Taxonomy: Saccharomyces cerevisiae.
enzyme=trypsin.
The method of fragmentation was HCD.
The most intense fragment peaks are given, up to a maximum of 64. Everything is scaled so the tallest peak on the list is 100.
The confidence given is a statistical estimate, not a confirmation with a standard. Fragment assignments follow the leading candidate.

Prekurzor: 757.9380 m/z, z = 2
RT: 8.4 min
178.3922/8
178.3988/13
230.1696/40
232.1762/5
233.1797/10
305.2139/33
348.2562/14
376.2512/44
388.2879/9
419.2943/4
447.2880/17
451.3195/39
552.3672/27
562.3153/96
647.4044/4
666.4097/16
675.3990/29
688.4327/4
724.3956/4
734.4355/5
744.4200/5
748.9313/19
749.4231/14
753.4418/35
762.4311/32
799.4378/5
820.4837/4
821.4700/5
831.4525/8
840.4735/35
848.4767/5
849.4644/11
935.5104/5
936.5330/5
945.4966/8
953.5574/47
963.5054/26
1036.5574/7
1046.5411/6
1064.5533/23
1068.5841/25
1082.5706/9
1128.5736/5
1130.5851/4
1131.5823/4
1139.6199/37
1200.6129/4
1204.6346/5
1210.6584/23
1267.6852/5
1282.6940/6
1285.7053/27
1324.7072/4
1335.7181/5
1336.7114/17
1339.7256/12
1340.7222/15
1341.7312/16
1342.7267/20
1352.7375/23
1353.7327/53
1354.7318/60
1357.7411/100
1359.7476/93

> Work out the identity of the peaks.
y1 +K[+304.2071] (451.3195), y2 +T (552.3672), y3 +N (666.4097), y4 +S (753.4418), y5 +S (840.4735), y6 +L (953.5574), y7 +D (1068.5841), y8 +A (1139.6199), b1 +[+304.2071]-A (376.2512), b2 +A (447.2880), b3 +D (562.3153), b4 +L (675.3990), b5 +S (762.4311), b6 +S (849.4644), b7 +N (963.5054), b8 +T (1064.5533), y6-NH3 (936.5330), b5-H2O (744.4200), b6-H2O (831.4525), b7-H2O (945.4966), b8-H2O (1046.5411), a1 (348.2562), a2 (419.2943), a4 (647.4044), a5 (734.4355), a6 (821.4700), a7 (935.5104), a8 (1036.5574), prec-H2O++ (748.9313), prec-NH3++ (749.4231), cleaved tag (305.2139)

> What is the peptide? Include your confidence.
- [+304.2071]-AADLSSNTK[+304.2071] [0.99]

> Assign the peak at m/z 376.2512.
The peak at m/z 376.2512 belongs to b1, i.e. the first residue (A), charge 1+.

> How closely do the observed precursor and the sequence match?
Calc. m/z 757.9371, error +1.1 ppm.